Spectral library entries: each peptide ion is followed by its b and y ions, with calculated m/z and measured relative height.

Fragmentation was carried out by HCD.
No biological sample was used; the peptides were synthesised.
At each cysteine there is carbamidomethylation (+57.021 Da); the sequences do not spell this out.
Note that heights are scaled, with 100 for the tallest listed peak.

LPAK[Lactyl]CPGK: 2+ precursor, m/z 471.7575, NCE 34
m=147.1128 h=23 [y1]
m=204.1343 h=16 [y2]
m=211.1441 h=25 [b2]
m=282.1812 h=3 [b3]
m=301.1870 h=100 [y3]
m=366.6891 h=3 [y6^2+]
m=461.2177 h=3 [y4]
m=482.2973 h=5 [b4]

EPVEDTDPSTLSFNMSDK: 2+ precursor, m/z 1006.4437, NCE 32
m=147.1128 h=22 [y1]
m=227.1026 h=20 [b2]
m=262.1397 h=11 [y2]
m=326.1711 h=6 [b3]
m=349.1718 h=33 [y3]
m=455.2137 h=7 [b4]
m=480.2122 h=16 [y4]
m=570.2406 h=10 [b5]
m=594.2552 h=28 [y5]
m=671.2883 h=1 [b6]
m=741.3236 h=2 [y6]
m=786.3152 h=14 [b7]
m=828.3557 h=66 [y7]
m=893.3960 h=7 [y16^2+]
m=941.4397 h=32 [y8]
m=970.4000 h=7 [b9]
m=1042.4874 h=9 [y9]
m=1071.4476 h=4 [b10]
m=1129.5194 h=13 [y10]
m=1184.5317 h=4 [b11]
m=1226.5721 h=100 [y11]
m=1341.5991 h=21 [y12]
m=1442.6467 h=17 [y13]
m=1557.6737 h=15 [y14]
m=1686.7163 h=5 [y15]

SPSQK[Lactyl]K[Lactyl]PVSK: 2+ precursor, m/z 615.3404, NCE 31
m=147.1128 h=68 [y1]
m=185.0921 h=53 [b2]
m=234.1448 h=79 [y2]
m=272.1241 h=15 [b3]
m=333.2133 h=8 [y3]
m=400.1827 h=26 [b4]
m=400.7111 h=7 [b6^2+]
m=415.7527 h=1 [y6^2+]
m=430.2660 h=100 [y4]
m=449.2375 h=7 [b7^2+]
m=479.7820 h=2 [y7^2+]
m=498.7717 h=1 [b8^2+]
m=523.2980 h=1 [y8^2+]
m=542.2877 h=5 [b9^2+]
m=571.8244 h=60 [y9^2+]
m=600.2988 h=20 [b5]
m=630.3821 h=63 [y5]
m=800.4149 h=32 [b6]
m=830.4982 h=47 [y6]
m=958.5568 h=13 [y7]
m=996.5360 h=7 [b8]
m=1045.5887 h=53 [y8]
m=1083.5681 h=13 [b9]

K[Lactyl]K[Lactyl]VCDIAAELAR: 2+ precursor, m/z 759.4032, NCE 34
m=175.1190 h=29 [y1]
m=246.1561 h=13 [y2]
m=359.2401 h=20 [y3]
m=401.2395 h=100 [b2]
m=488.2827 h=10 [y4]
m=500.3079 h=48 [b3]
m=559.3198 h=25 [y5]
m=630.3569 h=48 [y6]
m=743.4410 h=58 [y7]
m=858.4680 h=44 [y8]

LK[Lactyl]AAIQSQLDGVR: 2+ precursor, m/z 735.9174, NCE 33
m=175.1190 h=44 [y1]
m=314.2074 h=48 [b2]
m=331.2088 h=47 [y3]
m=344.1928 h=2 [y6^2+]
m=385.2445 h=33 [b3]
m=446.2358 h=7 [y4]
m=456.2816 h=22 [b4]
m=559.3198 h=5 [y5]
m=569.3657 h=3 [b5]
m=687.3784 h=6 [y6]
m=774.4105 h=29 [y7]
m=902.4690 h=43 [y8]
m=1015.5531 h=36 [y9]
m=1086.5902 h=46 [y10]
m=1140.6259 h=5 [b10]
m=1157.6273 h=100 [y11]
m=1357.7434 h=3 [y12]

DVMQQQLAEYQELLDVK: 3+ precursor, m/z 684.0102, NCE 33
m=147.1128 h=44 [y1]
m=215.1026 h=78 [b2]
m=246.1812 h=100 [y2]
m=346.1431 h=23 [b3]
m=361.2082 h=73 [y3]
m=422.7424 h=4 [y7^2+]
m=474.2017 h=25 [b4]
m=474.2922 h=62 [y4]
m=504.2740 h=8 [y8^2+]
m=587.3763 h=57 [y5]
m=602.2603 h=32 [b5]
m=716.4189 h=94 [y6]
m=730.3188 h=52 [b6]
m=843.4029 h=32 [b7]
m=844.4775 h=46 [y7]
m=914.4400 h=18 [b8]
m=1007.5408 h=65 [y8]
m=1043.4827 h=15 [b9]
m=1136.5834 h=57 [y9]
m=1206.5459 h=3 [b10]
m=1207.6205 h=54 [y10]
m=1320.7046 h=13 [y11]

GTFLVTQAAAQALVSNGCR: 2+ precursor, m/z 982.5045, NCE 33
m=175.1190 h=52 [y1]
m=306.1448 h=48 [b3]
m=392.1711 h=13 [y3]
m=419.2289 h=37 [b4]
m=506.2140 h=12 [y4]
m=593.2460 h=84 [y5]
m=692.3145 h=28 [y6]
m=805.3985 h=33 [y7]
m=876.4356 h=61 [y8]
m=1004.4942 h=43 [y9]
m=1075.5312 h=61 [y10]
m=1146.5684 h=96 [y11]
m=1217.6056 h=81 [y12]
m=1345.6641 h=39 [y13]
m=1446.7118 h=100 [y14]
m=1545.7802 h=31 [y15]

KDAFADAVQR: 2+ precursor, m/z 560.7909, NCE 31
m=175.1190 h=100 [y1]
m=244.1292 h=42 [b2]
m=267.1396 h=3 [b5^2+]
m=303.1775 h=6 [y2]
m=315.1663 h=14 [b3]
m=402.2459 h=5 [y3]
m=439.2299 h=11 [y8^2+]
m=473.2831 h=34 [y4]
m=473.7351 h=13 [b9^2+]
m=533.2719 h=23 [b5]
m=588.3100 h=19 [y5]
m=648.2988 h=13 [b6]
m=659.3471 h=29 [y6]
m=806.4155 h=33 [y7]
m=818.4043 h=8 [b8]
m=877.4526 h=81 [y8]
m=946.4629 h=2 [b9]
m=992.4796 h=69 [y9]

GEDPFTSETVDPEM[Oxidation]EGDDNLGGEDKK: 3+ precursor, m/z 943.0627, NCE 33
m=147.1128 h=27 [y1]
m=187.0713 h=40 [b2]
m=275.2078 h=24 [y2]
m=302.0983 h=14 [b3]
m=399.1510 h=24 [b4]
m=633.3203 h=34 [y6]
m=825.3516 h=100 [y15^2+]
m=975.4742 h=31 [y9]
m=1090.9604 h=23 [y20^2+]
m=1141.4843 h=19 [y21^2+]
m=1147.5226 h=35 [y11]
m=1276.5652 h=20 [y12]
m=1649.6959 h=29 [y15]

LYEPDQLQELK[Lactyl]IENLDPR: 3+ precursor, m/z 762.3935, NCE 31
m=175.1190 h=9 [y1]
m=272.1717 h=100 [y2]
m=277.1547 h=14 [b2]
m=372.1878 h=2 [y6^2+]
m=387.1987 h=3 [y3]
m=406.1973 h=2 [b3]
m=500.2827 h=17 [y4]
m=614.3256 h=7 [y5]
m=618.2770 h=1 [b5]
m=715.3641 h=1 [b11^2+]
m=743.3682 h=12 [y6]
m=746.3356 h=7 [b6]
m=856.4523 h=13 [y7]
m=859.4196 h=5 [b7]
m=940.4916 h=1 [y15^2+]
m=987.4782 h=2 [b8]
m=1056.5684 h=6 [y8]
m=1086.5446 h=1 [y17^2+]
m=1116.5208 h=1 [b9]
m=1169.6525 h=1 [y9]
m=1229.6049 h=1 [b10]
m=1298.6951 h=1 [y10]
m=1539.8376 h=1 [y12]

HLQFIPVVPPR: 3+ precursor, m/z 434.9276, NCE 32
m=175.1190 h=68 [y1]
m=251.1503 h=30 [b2]
m=263.6423 h=4 [b4^2+]
m=272.1717 h=13 [y2]
m=284.1843 h=3 [y5^2+]
m=332.7107 h=15 [y6^2+]
m=369.2245 h=37 [y3]
m=379.2088 h=25 [b3]
m=468.2929 h=57 [y4]
m=526.2772 h=100 [b4]
m=567.3613 h=31 [y5]
m=639.3613 h=75 [b5]
m=664.4141 h=85 [y6]
m=835.4825 h=8 [b7]

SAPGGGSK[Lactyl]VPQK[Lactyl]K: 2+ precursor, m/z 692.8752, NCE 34
m=147.1128 h=6 [y1]
m=159.0764 h=3 [b2]
m=256.1292 h=1 [b3]
m=347.2289 h=18 [y2]
m=370.1721 h=1 [b5]
m=427.1936 h=1 [b6]
m=475.2875 h=3 [y3]
m=514.2256 h=1 [b7]
m=572.3402 h=100 [y4]
m=613.8406 h=81 [y11^2+]
m=649.3591 h=1 [y12^2+]
m=671.4086 h=13 [y5]
m=714.3417 h=1 [b8]
m=813.4101 h=1 [b9]
m=871.5247 h=5 [y6]
m=958.5568 h=5 [y7]
m=1015.5782 h=4 [y8]
m=1072.5997 h=11 [y9]
m=1129.6212 h=24 [y10]
m=1226.6740 h=7 [y11]

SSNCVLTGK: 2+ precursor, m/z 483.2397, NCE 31
m=147.1128 h=100 [y1]
m=175.0713 h=62 [b2]
m=204.1343 h=37 [y2]
m=289.1143 h=10 [b3]
m=305.1819 h=48 [y3]
m=339.1862 h=5 [y6^2+]
m=396.2076 h=10 [y7^2+]
m=418.2660 h=47 [y4]
m=439.7237 h=9 [y8^2+]
m=449.1449 h=4 [b4]
m=517.3344 h=24 [y5]
m=548.2133 h=3 [b5]
m=661.2974 h=3 [b6]
m=677.3651 h=31 [y6]
m=791.4080 h=40 [y7]
m=819.3665 h=3 [b8]
m=878.4400 h=9 [y8]

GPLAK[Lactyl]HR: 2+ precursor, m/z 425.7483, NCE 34
m=155.0815 h=51 [b2]
m=175.1190 h=100 [y1]
m=268.1656 h=29 [b3]
m=339.2027 h=30 [b4]